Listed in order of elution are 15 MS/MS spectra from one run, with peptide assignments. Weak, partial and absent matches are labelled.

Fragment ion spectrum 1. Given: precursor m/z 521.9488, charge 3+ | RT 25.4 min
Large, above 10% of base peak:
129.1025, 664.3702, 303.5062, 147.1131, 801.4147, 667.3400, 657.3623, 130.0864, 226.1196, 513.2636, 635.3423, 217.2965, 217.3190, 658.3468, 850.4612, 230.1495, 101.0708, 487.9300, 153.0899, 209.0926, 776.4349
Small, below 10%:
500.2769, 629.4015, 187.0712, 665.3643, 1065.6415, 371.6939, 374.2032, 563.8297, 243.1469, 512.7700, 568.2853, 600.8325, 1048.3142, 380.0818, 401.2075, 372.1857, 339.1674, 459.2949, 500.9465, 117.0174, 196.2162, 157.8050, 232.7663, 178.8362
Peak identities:
147.1131: y1 +K
459.2949: y4 +ALQ
629.4015: y6 +GI
776.4349: y7 +M[+15.9949]
667.3400: y12++
487.9300: y13+++ +K
230.1495: b2 +TK
129.1025: y1-H2O
130.0864: y1-NH3
635.3423: y12-CH4SO++
658.3468: y12-H2O++
500.2769: parent-CH4SO+++
101.0708: imm. Q
Suggested sequence: TKADQDKM[+15.9949]GIALQK picked at isotope +1
Confidence in the match: high, 90%
Modified residues: oxidation on M8 | Calculated monoisotopic mass: 1561.8134 Da | Matched intensity: 42%

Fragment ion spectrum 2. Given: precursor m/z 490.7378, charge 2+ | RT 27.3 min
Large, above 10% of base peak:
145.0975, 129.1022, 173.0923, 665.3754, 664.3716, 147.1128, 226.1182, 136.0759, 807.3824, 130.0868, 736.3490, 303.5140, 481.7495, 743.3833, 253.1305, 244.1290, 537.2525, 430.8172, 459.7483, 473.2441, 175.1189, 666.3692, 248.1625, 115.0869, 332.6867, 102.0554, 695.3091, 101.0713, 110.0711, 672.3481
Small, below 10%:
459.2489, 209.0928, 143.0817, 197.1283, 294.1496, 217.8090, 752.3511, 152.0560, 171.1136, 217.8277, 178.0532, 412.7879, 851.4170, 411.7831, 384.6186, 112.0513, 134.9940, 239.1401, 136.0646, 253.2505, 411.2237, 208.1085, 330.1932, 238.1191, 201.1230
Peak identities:
147.1128: y1 +K
294.1496: y2 +M[+15.9949]
537.2525: y4 +GW
736.3490: y6 +AQ
807.3824: y7 +A
173.0923: b2 +TA
244.1290: b3 +A
129.1022: y1-H2O
130.0868: y1-NH3
672.3481: y6-CH4SO
743.3833: y7-CH4SO
226.1182: b3-H2O
145.0975: a2
101.0713: imm. Q
Suggested sequence: TAAAQGWM[+15.9949]K picked at isotope +1
Confidence in the match: very high, 98%
Modified residues: oxidation on M8 | Calculated monoisotopic mass: 978.4593 Da | Matched intensity: 49%

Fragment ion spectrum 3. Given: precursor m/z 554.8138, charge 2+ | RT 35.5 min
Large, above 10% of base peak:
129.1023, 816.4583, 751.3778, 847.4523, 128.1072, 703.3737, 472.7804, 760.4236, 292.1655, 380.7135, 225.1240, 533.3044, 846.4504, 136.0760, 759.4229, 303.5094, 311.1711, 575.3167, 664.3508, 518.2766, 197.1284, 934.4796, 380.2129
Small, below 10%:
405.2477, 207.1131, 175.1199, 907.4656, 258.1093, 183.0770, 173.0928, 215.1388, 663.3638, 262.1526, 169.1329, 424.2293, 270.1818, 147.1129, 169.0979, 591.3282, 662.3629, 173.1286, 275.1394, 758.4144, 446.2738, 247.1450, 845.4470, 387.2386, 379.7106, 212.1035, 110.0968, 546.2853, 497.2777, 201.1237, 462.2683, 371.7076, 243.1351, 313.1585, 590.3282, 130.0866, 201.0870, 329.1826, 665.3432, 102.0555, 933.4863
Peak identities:
175.1199: y1 +R
446.2738: y4 +TLG
575.3167: y5 +E
703.3737: y6 +Q
816.4583: y7 +L
472.7804: y8++ +K
292.1655: b2 +YK
405.2477: b3 +L
533.3044: b4 +Q
662.3629: b5 +E
275.1394: b2-NH3
387.2386: b3-H2O
102.0555: imm. E
136.0760: imm. Y
663.3638: b5 M+1
Suggested sequence: YKLQETLGR picked at isotope +1
Confidence in the match: very high, 99%
Modified residues: none | Calculated monoisotopic mass: 1106.6084 Da | Matched intensity: 29%

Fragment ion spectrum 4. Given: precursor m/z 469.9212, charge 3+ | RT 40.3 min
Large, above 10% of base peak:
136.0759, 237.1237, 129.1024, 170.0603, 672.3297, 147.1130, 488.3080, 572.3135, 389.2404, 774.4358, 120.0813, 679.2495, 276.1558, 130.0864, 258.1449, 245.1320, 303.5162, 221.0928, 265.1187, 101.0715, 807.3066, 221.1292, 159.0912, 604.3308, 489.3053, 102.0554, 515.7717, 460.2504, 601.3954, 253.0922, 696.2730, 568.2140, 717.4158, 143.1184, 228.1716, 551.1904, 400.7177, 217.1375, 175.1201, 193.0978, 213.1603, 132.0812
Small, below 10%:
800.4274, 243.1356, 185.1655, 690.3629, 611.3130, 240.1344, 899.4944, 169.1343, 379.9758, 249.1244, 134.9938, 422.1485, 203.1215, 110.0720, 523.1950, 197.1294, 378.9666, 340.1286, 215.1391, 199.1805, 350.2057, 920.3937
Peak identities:
175.1201: y1 +R
460.2504: y4 +GVE
672.3297: y6 +PD
800.4274: y7 +K
400.7177: y7++
899.4944: y8 +V
515.7717: y9++ +M
572.3135: y10++ +L
265.1187: b2 +TY
237.1237: a2
350.2057: a3
102.0554: imm. E
136.0759: imm. Y
Suggested sequence: TYLMVKPDGVER
Confidence in the match: high, 90%
Modified residues: none | Calculated monoisotopic mass: 1406.7228 Da | Matched intensity: 31%

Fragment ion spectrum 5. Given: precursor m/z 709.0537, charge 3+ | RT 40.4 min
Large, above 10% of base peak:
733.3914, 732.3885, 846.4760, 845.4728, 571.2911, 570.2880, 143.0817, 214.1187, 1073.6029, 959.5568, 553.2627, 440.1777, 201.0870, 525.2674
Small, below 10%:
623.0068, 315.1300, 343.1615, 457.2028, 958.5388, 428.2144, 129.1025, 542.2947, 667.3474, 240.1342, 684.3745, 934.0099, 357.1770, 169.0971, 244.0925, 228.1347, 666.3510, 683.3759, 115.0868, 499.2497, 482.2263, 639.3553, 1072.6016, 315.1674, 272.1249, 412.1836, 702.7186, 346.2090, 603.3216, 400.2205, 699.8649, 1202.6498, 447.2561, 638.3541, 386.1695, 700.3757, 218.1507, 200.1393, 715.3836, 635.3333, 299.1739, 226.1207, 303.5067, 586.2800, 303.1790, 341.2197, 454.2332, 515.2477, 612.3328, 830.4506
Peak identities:
303.1790: y3 +GAR
603.3216: y6 +GKD
830.4506: y9 +GAV
934.0099: y20++
623.0068: y20+++
612.3328: b12++
684.3745: y7-H2O
240.1342: b2-H2O
169.0971: b3-H2O++
845.4728: b18-NH3++
702.7186: parent-H2O+++
Suggested sequence: EKPQEGTIIAVGAGAVGKDGAR picked at isotope +1
Confidence in the match: low, 45%

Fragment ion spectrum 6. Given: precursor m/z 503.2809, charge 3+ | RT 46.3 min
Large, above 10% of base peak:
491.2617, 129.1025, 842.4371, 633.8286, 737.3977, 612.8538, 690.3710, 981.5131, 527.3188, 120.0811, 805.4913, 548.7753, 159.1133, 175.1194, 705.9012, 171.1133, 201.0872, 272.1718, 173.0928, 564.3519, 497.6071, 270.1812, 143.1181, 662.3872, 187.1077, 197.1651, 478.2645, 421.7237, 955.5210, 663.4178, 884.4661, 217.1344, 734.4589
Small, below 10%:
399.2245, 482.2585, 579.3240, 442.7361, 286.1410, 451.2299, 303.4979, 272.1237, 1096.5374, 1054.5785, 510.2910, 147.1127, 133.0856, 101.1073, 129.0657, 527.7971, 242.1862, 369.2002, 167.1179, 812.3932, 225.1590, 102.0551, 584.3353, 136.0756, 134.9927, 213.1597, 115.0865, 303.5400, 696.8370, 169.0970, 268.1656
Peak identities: none
Suggested sequence: unassigned

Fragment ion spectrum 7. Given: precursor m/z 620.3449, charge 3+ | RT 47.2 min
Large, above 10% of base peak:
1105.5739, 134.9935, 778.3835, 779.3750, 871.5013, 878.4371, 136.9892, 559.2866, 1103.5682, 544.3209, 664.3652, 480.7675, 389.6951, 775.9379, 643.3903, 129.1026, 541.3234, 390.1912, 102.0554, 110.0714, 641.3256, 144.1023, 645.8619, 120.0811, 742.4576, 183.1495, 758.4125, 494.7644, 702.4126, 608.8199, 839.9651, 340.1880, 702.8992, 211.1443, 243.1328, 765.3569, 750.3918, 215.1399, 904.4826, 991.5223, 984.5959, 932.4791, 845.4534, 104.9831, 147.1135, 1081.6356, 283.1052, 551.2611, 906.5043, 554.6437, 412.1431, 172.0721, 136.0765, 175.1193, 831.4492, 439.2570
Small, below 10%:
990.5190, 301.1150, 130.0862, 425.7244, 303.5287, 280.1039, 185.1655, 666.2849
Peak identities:
175.1193: y1 +R
544.3209: y5
643.3903: y6 +V
742.4576: y7 +V
871.5013: y8 +E
1081.6356: y10 +PI
541.3234: y10++
641.3256: b5
778.3835: b6 +H
389.6951: b6++
494.7644: b8++ +PI
559.2866: b9++ +E
608.8199: b10++ +V
750.3918: a6
340.1880: int. PIE
439.2570: int. PIEV
102.0554: imm. E
110.0714: imm. H
Suggested sequence: [+42.0106]-RIEAEHPIEVVGAQLR
Confidence in the match: moderate, 65%

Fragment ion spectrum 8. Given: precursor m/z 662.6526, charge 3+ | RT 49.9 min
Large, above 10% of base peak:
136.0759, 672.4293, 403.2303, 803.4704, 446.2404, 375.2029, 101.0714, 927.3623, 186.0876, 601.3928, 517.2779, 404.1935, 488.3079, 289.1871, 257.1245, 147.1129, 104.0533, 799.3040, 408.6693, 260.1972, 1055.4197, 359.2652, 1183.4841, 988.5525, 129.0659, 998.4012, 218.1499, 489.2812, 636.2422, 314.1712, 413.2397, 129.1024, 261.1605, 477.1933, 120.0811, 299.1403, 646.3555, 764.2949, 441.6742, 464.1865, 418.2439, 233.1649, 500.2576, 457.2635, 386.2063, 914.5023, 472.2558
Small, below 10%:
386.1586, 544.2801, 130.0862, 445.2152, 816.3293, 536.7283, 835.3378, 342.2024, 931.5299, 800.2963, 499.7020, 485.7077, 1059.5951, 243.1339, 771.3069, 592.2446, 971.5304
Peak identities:
147.1129: y1 +K
260.1972: y2 +L
359.2652: y3 +V
601.3928: y5 +VE[+14.0157]
672.4293: y6 +A
803.4704: y7 +M
931.5299: y8 +Q
988.5525: y9 +G
1059.5951: y10 +A
636.2422: b5
799.3040: b6 +Y
927.3623: b7 +Q
464.1865: b7++
998.4012: b8 +A
499.7020: b8++
1055.4197: b9 +G
1183.4841: b10 +Q
592.2446: b10++
129.1024: y1-H2O
130.0862: y1-NH3
914.5023: y8-NH3
457.2635: y8-H2O++
971.5304: y9-NH3
299.1403: a2
771.3069: a6
129.0659: int. AG
186.0876: int. GQ
243.1339: int. VE[+14.0157]
257.1245: int. QAG
314.1712: int. AVE[+14.0157]
342.2024: int. VE[+14.0157]V
413.2397: int. AVE[+14.0157]V
445.2152: int. MAVE[+14.0157]
101.0714: imm. Q
104.0533: imm. M
136.0759: imm. Y
Suggested sequence: YYDHGYQAGQMAVE[+14.0157]VLK
Confidence in the match: low, 50%

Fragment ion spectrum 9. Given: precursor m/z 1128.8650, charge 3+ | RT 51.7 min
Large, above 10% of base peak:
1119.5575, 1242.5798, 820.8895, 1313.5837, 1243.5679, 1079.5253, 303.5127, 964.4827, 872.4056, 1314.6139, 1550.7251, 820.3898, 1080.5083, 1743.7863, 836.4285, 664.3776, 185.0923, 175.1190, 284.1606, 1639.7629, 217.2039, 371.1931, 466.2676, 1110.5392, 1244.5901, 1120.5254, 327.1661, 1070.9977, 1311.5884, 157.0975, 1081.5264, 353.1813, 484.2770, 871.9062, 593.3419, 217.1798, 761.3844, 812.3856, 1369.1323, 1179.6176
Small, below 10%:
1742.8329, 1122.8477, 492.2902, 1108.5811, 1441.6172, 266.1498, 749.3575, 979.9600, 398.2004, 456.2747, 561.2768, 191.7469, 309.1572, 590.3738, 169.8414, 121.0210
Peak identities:
175.1190: y1 +R
492.2902: y4 +GFI
593.3419: y5 +T
664.3776: y6 +A
836.4285: y8 +GD
964.4827: y9 +Q
1242.5798: y11 +YD
1639.7629: y15
820.3898: y15++
185.0923: b2 +SP
284.1606: b3 +V
371.1931: b4 +S
484.2770: b5 +L
761.3844: b7 +YN
1108.5811: b10 +PHI
1179.6176: b11 +A
871.9062: b16++
266.1498: b3-H2O
353.1813: b4-H2O
466.2676: b5-H2O
157.0975: a2
309.1572: int. PTQ-H2O
327.1661: int. PTQ
820.8895: y15++ M+1
872.4056: b16++ M+1
Suggested sequence: SPVSLYNPHIATM[+15.9949]EADPTQAYDQGDATGFIR picked at isotope +3
Confidence in the match: moderate, 80%
Other contenders: SPVSLYNPHIATM[+15.9949]EADPTQ[+0.9840]AYDQGDATGFIR picked at isotope +2 (very low, 20%)
The 1 Da shift has two readings: isotope or deamidation.

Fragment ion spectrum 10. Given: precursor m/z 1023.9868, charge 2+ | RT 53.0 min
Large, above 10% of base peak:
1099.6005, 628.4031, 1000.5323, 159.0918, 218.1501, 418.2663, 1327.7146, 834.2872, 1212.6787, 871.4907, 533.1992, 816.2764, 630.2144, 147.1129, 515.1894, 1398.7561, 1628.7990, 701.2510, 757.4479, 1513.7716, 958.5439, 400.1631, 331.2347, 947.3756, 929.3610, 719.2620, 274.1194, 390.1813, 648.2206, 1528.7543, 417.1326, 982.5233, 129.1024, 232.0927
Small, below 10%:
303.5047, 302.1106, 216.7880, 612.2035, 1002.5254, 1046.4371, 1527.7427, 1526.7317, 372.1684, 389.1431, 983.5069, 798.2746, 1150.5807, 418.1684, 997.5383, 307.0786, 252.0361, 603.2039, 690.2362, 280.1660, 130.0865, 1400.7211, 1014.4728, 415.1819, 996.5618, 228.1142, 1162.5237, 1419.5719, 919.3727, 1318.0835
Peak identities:
147.1129: y1 +K
218.1501: y2 +A
331.2347: y3 +I
418.2663: y4 +S
628.4031: y6 +PI
757.4479: y7 +E
871.4907: y8 +N
1000.5323: y9 +E
1099.6005: y10 +V
1212.6787: y11 +I
1327.7146: y12 +D
1398.7561: y13 +A
1513.7716: y14 +D
1628.7990: y15 +D
232.0927: b3 +SGS
418.1684: b4 +W
533.1992: b5 +D
648.2206: b6 +D
719.2620: b7 +A
834.2872: b8 +D
947.3756: b9 +I
1046.4371: b10 +V
129.1024: y1-H2O
130.0865: y1-NH3
982.5233: y9-H2O
983.5069: y9-NH3
400.1631: b4-H2O
515.1894: b5-H2O
630.2144: b6-H2O
701.2510: b7-H2O
816.2764: b8-H2O
929.3610: b9-H2O
1014.4728: parent-H2O++
274.1194: int. SW
389.1431: int. SWD
415.1819: int. DADI
159.0918: imm. W
Suggested sequence: SGSWDDADIVENEPISIAK picked at isotope +1
Confidence in the match: very high, 99%
Modified residues: none | Calculated monoisotopic mass: 2044.9589 Da | Matched intensity: 82%

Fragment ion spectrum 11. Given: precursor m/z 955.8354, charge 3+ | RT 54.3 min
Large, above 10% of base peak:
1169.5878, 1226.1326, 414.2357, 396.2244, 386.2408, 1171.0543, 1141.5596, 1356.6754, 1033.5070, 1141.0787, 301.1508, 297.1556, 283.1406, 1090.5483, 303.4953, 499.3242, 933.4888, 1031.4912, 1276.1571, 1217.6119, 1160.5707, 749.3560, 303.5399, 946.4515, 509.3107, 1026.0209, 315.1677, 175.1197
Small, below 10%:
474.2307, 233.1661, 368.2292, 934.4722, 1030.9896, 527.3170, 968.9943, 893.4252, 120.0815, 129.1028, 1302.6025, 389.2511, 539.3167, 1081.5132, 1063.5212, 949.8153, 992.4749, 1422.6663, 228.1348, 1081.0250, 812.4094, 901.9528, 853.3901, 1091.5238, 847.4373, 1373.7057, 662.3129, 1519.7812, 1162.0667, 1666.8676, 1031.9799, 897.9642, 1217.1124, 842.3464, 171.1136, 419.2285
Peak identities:
175.1197: y1 +R
389.2511: y3 +TI
847.4373: y7
1033.5070: y9 +GE
1519.7812: y14
1666.8676: y15 +F
897.9642: y16++ +Q
933.4888: y17++ +A
968.9943: y18++ +A
1026.0209: y19++ +N
1090.5483: y20++ +E
1141.0787: y21++ +T
1169.5878: y22++ +G
1226.1326: y23++ +I
171.1136: b2 +LG
228.1348: b3 +G
315.1677: b4 +S
414.2357: b5 +V
527.3170: b6 +I
1160.5707: y22-H2O++
1217.1124: y23-H2O++
1217.6119: y23-NH3++
297.1556: b4-H2O
396.2244: b5-H2O
509.3107: b6-H2O
386.2408: a5
499.3242: a6
949.8153: parent-NH3+++
301.1508: int. GGSV
120.0815: imm. F
Suggested sequence: LGGSVIGTENAAQFSSAIKGETLEDTIR picked at isotope +1
Confidence in the match: very high, 99%
Modified residues: none | Calculated monoisotopic mass: 2863.4563 Da | Matched intensity: 60%

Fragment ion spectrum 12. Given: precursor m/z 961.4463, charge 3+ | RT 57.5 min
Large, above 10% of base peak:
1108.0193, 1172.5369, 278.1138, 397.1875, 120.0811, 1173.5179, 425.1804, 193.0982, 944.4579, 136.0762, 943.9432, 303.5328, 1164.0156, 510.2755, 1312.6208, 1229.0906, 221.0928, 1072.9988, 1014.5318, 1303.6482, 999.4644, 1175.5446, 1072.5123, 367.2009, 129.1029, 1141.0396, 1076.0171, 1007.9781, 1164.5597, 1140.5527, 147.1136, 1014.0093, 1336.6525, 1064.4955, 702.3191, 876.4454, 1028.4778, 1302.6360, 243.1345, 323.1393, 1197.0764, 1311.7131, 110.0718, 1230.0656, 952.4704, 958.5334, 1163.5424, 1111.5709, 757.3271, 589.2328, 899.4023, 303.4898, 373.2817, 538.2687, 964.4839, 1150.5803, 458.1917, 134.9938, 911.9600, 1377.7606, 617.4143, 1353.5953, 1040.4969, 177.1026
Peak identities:
147.1136: y1 +K
367.2009: y3 +GY
757.3271: y6 +QM[+15.9949]D
1028.4778: y9 +SAI
1175.5446: y10 +F
1312.6208: y11 +H
943.9432: y17++
1007.9781: y18++ +Q
1072.5123: y19++ +E
1108.0193: y20++ +A
1172.5369: y21++ +E
1229.0906: y22++ +I
1302.6360: y23++ +F
221.0928: b2 +GY
278.1138: b3 +G
425.1804: b4 +F
538.2687: b5 +I
129.1029: y1-H2O
964.4839: y9-CH4SO
999.4644: y18-NH3++
1040.4969: y19-CH4SO++
1076.0171: y20-CH4SO++
1163.5424: y21-H2O++
1164.0156: y21-NH3++
1197.0764: y22-CH4SO++
193.0982: a2
397.1875: a4
510.2755: a5
243.1345: int. IE
458.1917: int. EAEQ
110.0718: imm. H
120.0811: imm. F
136.0762: imm. Y
Suggested sequence: GYGFIEAEQGGDVFVHFSAIQM[+15.9949]DGYK picked at isotope +1
Confidence in the match: very high, 99%
Modified residues: oxidation on M22 | Calculated monoisotopic mass: 2880.3065 Da | Matched intensity: 62%

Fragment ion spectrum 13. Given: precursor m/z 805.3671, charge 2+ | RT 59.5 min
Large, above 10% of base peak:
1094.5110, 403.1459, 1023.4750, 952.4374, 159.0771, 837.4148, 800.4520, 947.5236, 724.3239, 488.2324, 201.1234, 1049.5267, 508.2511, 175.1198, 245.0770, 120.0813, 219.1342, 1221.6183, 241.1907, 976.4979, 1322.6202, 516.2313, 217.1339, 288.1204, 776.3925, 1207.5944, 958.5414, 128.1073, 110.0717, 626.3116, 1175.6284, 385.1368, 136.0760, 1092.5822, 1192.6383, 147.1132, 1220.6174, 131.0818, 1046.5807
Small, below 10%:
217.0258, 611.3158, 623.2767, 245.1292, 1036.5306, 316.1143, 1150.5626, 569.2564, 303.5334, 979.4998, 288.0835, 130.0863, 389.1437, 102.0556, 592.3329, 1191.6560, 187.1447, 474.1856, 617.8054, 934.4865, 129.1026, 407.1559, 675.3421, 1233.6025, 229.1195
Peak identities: none
Suggested sequence: no peptide assigned

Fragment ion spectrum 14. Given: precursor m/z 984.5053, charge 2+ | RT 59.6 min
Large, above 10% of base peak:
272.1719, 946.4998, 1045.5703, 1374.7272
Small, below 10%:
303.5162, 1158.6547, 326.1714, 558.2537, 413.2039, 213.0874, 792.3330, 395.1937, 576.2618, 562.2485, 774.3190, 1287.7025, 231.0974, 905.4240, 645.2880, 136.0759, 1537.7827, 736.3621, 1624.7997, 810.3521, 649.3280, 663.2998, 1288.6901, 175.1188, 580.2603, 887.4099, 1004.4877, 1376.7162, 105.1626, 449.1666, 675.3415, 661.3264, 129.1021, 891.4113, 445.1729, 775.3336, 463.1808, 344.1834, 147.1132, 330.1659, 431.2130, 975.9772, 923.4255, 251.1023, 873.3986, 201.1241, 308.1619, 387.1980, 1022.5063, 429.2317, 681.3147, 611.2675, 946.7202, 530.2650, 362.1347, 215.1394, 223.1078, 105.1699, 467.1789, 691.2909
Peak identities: none
Suggested sequence: not identified

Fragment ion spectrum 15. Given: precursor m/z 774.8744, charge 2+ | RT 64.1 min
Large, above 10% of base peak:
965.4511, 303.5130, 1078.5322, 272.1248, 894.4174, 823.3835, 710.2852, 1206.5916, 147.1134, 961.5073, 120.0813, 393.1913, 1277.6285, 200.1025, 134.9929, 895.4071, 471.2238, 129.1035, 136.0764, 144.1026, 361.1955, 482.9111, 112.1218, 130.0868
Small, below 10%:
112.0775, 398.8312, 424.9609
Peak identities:
393.1913: y2 +W[+31.9898]R
710.2852: y5 +MAD
823.3835: y6 +I
894.4174: y7 +A
965.4511: y8 +A
1078.5322: y9 +I
1206.5916: y10 +Q
1277.6285: y11 +A
272.1248: b3 +DGV
471.2238: b5 +AQ
200.1025: int. AQ
Suggested sequence: DGVAQIAAIMADW[+31.9898]R
Confidence in the match: moderate, 80%
Other contenders: DGVAQIAAIM[+31.9898]ADWR (very low, 5%)
Positional isomers that this scan does not fully resolve.

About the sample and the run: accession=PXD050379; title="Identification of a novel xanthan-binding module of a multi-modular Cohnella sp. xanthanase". The sample was taken from Cohnella sp. Sample details: strain: 56 VKM B-36720; genome: JAZDQE000000000; material: culture supernatant (secretome); extract: in-gel tryptic digest. Digestion enzyme: trypsin. Run on Q Exactive HF, fragmented with HCD.